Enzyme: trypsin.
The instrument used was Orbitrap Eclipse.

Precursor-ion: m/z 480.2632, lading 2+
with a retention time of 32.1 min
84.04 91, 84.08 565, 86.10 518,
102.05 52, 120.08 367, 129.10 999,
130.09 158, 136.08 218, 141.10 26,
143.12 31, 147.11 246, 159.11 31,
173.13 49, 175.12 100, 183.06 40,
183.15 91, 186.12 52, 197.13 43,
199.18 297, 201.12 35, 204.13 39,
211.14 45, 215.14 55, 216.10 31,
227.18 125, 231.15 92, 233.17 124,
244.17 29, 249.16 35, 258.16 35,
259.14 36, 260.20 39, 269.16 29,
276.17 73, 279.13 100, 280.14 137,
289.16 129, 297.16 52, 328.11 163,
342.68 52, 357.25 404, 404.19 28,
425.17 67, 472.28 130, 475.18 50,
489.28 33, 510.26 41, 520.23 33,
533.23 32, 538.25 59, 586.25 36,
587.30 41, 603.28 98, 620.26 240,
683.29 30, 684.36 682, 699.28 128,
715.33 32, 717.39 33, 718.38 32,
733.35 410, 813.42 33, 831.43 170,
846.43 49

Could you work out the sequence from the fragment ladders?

Precursor record: m/z 480.2632 | charge 2+ | neutral mass 958.512 Da.

For the y series, read from the C-terminus and start from water plus a proton (19.018):
y1 147.11: +128.09 = K
y2 260.20: +113.09 = L/I
y3 357.25: +97.05 = P
y4 472.28: +115.03 = D
y5 587.30: +115.02 = D
y6 684.36: +97.06 = P
y7 831.43: +147.07 = F
From: last y ion; to: whole peptide (MH+); difference: 128.09 = K

The b ladder begins at 1.007 (a proton) and is read from the N-terminus:
b2 276.17: +275.16 = a gap that fits F + K (order open)
b? 603.28: +327.11 = a stretch that the mass alone does not identify
b? 813.42: +210.14 = a gap that fits L/I + P (order open)
What remains between the final b ion and the whole peptide (MH+, less water)? 128.09 = K

The matched peptide reads KFPDDPIK and has a calculated mass of 958.512 Da. These steps cannot tell L from I.

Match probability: 0.99
Fragment assignments:
84.08	K-NH3 immonium
86.10	L/I immonium
120.08	F immonium
129.10	y1-H2O
130.09	y1-NH3
147.11	y1
258.16	b2-H2O
259.14	b2-NH3
260.20	y2
276.17	b2
328.11	int(PDD)
342.68	y6^2
357.25	y3
425.17	int(PDDP)
472.28	y4
475.18	int(FPDD)
538.25	int(PDDPI)
586.25	b5-NH3
587.30	y5
603.28	b5
684.36	y6
813.42	b7
831.43	y7